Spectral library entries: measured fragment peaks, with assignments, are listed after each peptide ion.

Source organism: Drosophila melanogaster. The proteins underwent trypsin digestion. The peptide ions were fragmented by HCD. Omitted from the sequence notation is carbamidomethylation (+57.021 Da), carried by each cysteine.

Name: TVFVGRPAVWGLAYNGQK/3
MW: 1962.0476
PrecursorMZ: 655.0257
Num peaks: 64
101.072 13 immonium Q
110.072 3
120.082 11 immonium F
128.108 12
129.103 15 y1-18
130.066 3
130.087 4 y1-17
136.076 5 immonium Y
143.119 2
145.098 3
147.113 9 y1
155.118 3
159.092 11 immonium W
173.093 3
173.129 100 a2
183.114 7 b2-18
187.145 8
201.124 35 b2
209.226 3
209.238 16
219.151 4
226.156 6
242.151 6 internal-GLA
244.167 38
258.146 3 y2-17
296.198 4
303.394 5
332.194 7 y3
348.193 5 b3
429.212 3 y4-17
446.238 7 y4
460.270 4 internal-FVGR
609.301 10 y5
680.338 13 y6
699.434 3
727.429 8
758.908 6 y14^2
759.412 7 y14^2+i
760.938 6
793.425 3 y7
808.442 7 y15^2
808.945 8 y15^2+i
816.455 4
850.446 12 y8
852.434 3
855.534 3
873.465 5 y16-17^2
881.515 3
881.977 33 y16^2
899.550 3 a9
913.509 4
927.545 7 b9
932.033 2
970.532 4
1036.525 5 y9
1083.614 3
1154.654 5
1170.651 3 b11
1277.711 3
1289.724 2
1303.685 4 y12
1317.705 3
1405.769 3
1431.766 2
Probability: 99%

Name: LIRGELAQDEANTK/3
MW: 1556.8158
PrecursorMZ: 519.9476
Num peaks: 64
101.072 14 immonium Q
110.072 21
120.081 6
129.103 22 y1-18
130.087 9 y1-17
131.118 21
133.061 10
136.076 19
143.119 13
147.113 16 y1
157.134 8
159.092 12
169.134 15
171.113 9
173.129 7
175.120 19
183.113 6
199.181 8 a2
201.124 12
217.138 16
221.104 34
229.119 6
245.078 6
246.128 16
246.146 30
248.162 14 y2
249.099 100
254.151 9
257.097 13
274.123 85
296.198 14
303.391 12
325.225 6
327.719 11
345.178 7 y3-17
353.219 8
356.111 6
362.184 13
362.204 10 y3
363.238 7
375.237 13
387.208 10
404.197 7
419.205 7
433.242 20 y4
456.259 6 internal-IRGE
490.261 9 b9-17^2
541.346 7 a5
544.273 7 y5-18
562.285 22 y5
569.343 59 b5
640.380 24
654.434 12 a6
675.346 10
676.331 52
677.312 56 y6
682.427 53 b6
695.350 22
725.469 17 a7
753.465 49 b7
787.359 6 y7-18
788.348 29 y7-17
789.419 32
805.372 15 y7
Probability: 99%